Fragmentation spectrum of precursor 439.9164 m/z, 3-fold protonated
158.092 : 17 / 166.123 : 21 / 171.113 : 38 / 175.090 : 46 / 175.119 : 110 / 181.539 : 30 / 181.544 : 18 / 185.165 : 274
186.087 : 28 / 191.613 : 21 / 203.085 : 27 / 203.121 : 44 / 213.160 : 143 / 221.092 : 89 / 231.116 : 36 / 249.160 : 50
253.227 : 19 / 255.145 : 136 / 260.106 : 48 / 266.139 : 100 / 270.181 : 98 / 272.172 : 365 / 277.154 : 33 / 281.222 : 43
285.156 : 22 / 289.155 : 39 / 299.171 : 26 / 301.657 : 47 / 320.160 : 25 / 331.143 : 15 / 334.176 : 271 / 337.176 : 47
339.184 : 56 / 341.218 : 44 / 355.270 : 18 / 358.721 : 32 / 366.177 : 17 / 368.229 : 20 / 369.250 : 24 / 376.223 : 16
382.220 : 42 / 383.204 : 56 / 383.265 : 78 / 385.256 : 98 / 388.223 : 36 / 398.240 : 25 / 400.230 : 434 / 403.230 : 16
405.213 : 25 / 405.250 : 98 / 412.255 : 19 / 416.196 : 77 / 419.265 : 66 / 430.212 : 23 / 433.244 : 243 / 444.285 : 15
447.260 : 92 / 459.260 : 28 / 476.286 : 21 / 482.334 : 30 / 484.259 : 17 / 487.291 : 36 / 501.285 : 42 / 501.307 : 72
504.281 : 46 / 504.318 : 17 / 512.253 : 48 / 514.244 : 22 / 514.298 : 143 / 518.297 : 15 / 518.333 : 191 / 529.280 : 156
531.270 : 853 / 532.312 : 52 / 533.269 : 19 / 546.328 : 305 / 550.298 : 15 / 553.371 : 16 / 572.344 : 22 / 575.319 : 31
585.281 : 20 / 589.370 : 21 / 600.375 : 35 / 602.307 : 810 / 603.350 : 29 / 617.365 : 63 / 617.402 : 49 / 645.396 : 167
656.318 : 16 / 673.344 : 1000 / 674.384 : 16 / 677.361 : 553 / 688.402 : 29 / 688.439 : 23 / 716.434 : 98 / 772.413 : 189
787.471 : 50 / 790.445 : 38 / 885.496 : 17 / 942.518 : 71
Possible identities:
#1 VLYGLVAAMQPR - 0.99
Chemical formula: C60H100N16O15S
Theoretical neutral mass: 1316.7275 Da
Precursor error: -0.1 ppm
Share of listed intensity explained: 72%
Backbone bonds with an ion: 10 of 11
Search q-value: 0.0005
Protein match: 26S proteasome non-ATPase regulatory subunit 2 (PSMD2, Q13200)
Position in protein: 817-828
Organism: Homo sapiens
Precursor neutral mass: 1316.727 Da
Peaks accounted for: y1-NH3 (158.092); internal-GL (171.113); internal-AM-CO (175.090); y1 (175.119); a2 (185.165); internal-AM (203.085); b2 (213.160); internal-YG (221.092); internal-LY-CO (249.160); y2-NH3 (255.145); internal-MQ (260.106); y4²⁺ (266.139); internal-GLV (270.181); y2 (272.172); internal-LY (277.154); y5²⁺ (301.657); internal-AMQ (331.143); internal-LYG (334.176); y6²⁺ (337.176); internal-GLVA (341.218); b3 (376.223); y3-H2O (382.220); y3-NH3 (383.204); y3 (400.230); a4 (405.250); b4 (433.244); internal-LYGL (447.260); y4-NH3 (514.244); a5 (518.333); y4 (531.270); b5 (546.328); y5-NH3 (585.281); y5 (602.307); a6 (617.402); b6 (645.396); y6-NH3 (656.318); y6 (673.344); a7 (688.439); b7 (716.434); y7 (772.413); b8 (787.471); y8 (885.496); y9 (942.518)

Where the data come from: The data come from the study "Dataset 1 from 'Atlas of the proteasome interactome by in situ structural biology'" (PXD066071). The biological material was derived from Homo sapiens. Sample conditions: treatment: in situ SDA crosslinking with UV; fraction: SEC fraction 9. The protease used was trypsin. Measured on Orbitrap Eclipse.